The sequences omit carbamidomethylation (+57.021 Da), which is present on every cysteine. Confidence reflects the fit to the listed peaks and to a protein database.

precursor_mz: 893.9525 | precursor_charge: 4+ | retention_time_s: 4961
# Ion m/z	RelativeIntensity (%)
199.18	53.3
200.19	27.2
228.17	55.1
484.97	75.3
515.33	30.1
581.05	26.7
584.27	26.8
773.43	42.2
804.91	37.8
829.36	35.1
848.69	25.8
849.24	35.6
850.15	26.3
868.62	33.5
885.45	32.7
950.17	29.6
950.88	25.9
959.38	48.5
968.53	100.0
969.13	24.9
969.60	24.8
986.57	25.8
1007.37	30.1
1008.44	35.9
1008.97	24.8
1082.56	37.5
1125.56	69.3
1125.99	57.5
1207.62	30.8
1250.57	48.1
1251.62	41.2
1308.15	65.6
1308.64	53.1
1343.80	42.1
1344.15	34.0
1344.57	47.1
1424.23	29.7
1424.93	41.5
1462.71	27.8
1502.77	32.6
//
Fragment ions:
515.33 y4
968.53 y8
484.97 y8^2+
885.45 y16^2+
959.38 y17^2+ +F
1008.44 y18^2+ +V
1082.56 y19^2+ +F
1125.56 y20^2+ +S
1207.62 y21^2+ +Y
1250.57 y22^2+ +S
1308.15 y23^2+ +D
1343.80 y24^2+ +A
1502.77 y27^2+ +GTC
581.05 b11^2+
199.18 a2
Likeliest peptide: LLNLDGTCADSYSFVFARDPSGFAPEVQKIVR (prob. 0.90)
PTMs: only the fixed ones
Elemental formula: C160H246N42O49S
Monoisotopic mass: 3571.7770 Da
Cleavages seen: 12 of 31
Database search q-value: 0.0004
Neutral mass: 3571.781 Da
Residues the ladder does not order: L1-D5, G6-C8, A17-A24, P25-Q28, K29-R32

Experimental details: The protein sample was treated with trypsin for digestion. Fragmentation used: HCD. The fragment scans are low resolution (about ±0.5 m/z).